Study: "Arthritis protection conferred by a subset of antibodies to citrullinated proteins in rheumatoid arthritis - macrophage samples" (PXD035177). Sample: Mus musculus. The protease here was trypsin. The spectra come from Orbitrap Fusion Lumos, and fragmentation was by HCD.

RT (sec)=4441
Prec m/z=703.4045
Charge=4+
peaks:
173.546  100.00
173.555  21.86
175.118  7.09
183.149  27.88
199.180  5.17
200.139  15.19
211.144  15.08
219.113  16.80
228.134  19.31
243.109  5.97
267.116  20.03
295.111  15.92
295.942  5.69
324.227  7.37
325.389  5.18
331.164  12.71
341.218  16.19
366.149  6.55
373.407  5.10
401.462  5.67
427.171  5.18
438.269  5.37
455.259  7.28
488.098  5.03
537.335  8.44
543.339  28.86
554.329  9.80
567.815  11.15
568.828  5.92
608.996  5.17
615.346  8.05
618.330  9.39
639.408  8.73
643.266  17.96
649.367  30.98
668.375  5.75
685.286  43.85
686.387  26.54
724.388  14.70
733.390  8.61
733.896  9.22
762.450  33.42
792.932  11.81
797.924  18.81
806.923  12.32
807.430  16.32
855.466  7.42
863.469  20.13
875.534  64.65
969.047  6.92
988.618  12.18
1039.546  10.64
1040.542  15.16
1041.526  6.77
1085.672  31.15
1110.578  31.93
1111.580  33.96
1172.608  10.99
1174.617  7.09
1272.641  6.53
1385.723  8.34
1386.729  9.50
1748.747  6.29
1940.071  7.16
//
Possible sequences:
1. NLLNVDKIHSIMSFLPIILNQLFK - 99%
Theoretical neutral mass: 2809.5928 Da
Mass error: -1.4 ppm
Matched intensity: 40%
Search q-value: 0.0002
Protein: Dedicator of cytokinesis protein 10 (Dock10, Q8BZN6)
Residues: 888-911
Measured neutral mass: 2809.589 Da
Residues whose order the peaks leave open: N1-L2, D6-S10, I11-S13, N20-K24
Fragment annotation: 200.139 = a2; 228.134 = b2; 324.227 = LPI internal; 341.218 = b3; 366.149 = MSF internal; 438.269 = y7^2+; 455.259 = b4; 543.339 = y9^2+; 554.329 = b5; 567.815 = b10^2+; 649.367 = y5; 724.388 = b13-18^2+; 733.390 = b13^2+; 733.896 = b13^2+ iso1; 762.450 = y6; 797.924 = b14-18^2+; 806.923 = b14^2+; 807.430 = b14^2+ iso1; 863.469 = b15^2+; 875.534 = y7; 988.618 = y8; 1085.672 = y9